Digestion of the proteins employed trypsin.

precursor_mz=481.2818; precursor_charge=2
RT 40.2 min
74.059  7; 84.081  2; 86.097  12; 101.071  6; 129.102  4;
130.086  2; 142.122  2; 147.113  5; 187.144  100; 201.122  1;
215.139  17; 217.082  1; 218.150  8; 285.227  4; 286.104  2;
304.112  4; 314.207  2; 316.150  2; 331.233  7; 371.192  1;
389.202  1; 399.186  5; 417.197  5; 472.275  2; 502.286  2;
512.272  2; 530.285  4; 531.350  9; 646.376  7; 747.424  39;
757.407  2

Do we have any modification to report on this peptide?
Modifications to report: none.

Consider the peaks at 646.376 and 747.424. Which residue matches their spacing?
The step is 101.048; threonine (T) has residue mass 101.048 and matches it.

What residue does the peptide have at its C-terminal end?
It is lysine (K).

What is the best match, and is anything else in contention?
TLTDSLLAK
Certainty: 0.99
Could also be: -

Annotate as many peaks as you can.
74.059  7 a1; 84.081  2 K-NH3 immonium; 86.097  12 L/I immonium; 101.071  6 ?; 129.102  4 y1-H2O;
130.086  2 y1-NH3; 142.122  2 ?; 147.113  5 y1; 187.144  100 a2; 201.122  1 y2-NH3;
215.139  17 b2; 217.082  1 int(TD); 218.150  8 y2; 285.227  4 ?; 286.104  2 int(TDS-H2O);
304.112  4 int(TDS); 314.207  2 y3-NH3; 316.150  2 int(DSL); 331.233  7 y3; 371.192  1 ?;
389.202  1 ?; 399.186  5 ?; 417.197  5 int(LTDS); 472.275  2 prec-H2O^2; 502.286  2 ?;
512.272  2 ?; 530.285  4 ?; 531.350  9 y5; 646.376  7 y6; 747.424  39 y7;
757.407  2 ?

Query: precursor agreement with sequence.
A theoretical m/z of 481.2819 puts the error at -0.1 ppm.

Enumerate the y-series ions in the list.
y1, y2, y3, y5, y6 and y7.

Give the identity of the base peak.
The peak at m/z 187.144 is assigned to a2, which represents the first 2 residues (TL), charge 1+, minus CO.

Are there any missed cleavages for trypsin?
No missed cleavages.